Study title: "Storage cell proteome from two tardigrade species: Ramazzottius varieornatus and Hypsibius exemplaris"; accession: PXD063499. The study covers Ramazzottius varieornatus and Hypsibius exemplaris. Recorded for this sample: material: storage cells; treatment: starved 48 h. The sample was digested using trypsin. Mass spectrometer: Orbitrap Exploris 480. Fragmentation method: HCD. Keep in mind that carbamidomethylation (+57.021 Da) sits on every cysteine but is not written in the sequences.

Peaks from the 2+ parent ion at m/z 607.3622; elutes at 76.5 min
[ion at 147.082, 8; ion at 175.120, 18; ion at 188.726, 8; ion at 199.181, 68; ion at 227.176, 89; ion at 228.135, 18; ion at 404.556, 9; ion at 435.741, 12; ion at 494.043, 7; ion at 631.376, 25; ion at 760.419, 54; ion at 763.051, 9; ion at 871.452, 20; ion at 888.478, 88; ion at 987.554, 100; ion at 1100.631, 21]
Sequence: ILVQETILER
P(correct): 0.99
Chemical formula: C54H96N14O17
Precursor mass error: +1.7 ppm
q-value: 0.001
Protein: Aldehyde dehydrogenase family 16 member A1 (BV898_18532, A0A9X6NHS4)
Protein's organism: Hypsibius exemplaris
Peak assignments:
m/z 175.120: y1
m/z 631.376: y5
m/z 760.419: y6
m/z 888.478: y7
m/z 987.554: y8
m/z 1100.631: y9
m/z 227.176: b2
m/z 871.452: y7-NH3
m/z 435.741: y7-H2O^2
m/z 199.181: a2
m/z 228.135: internal-VQ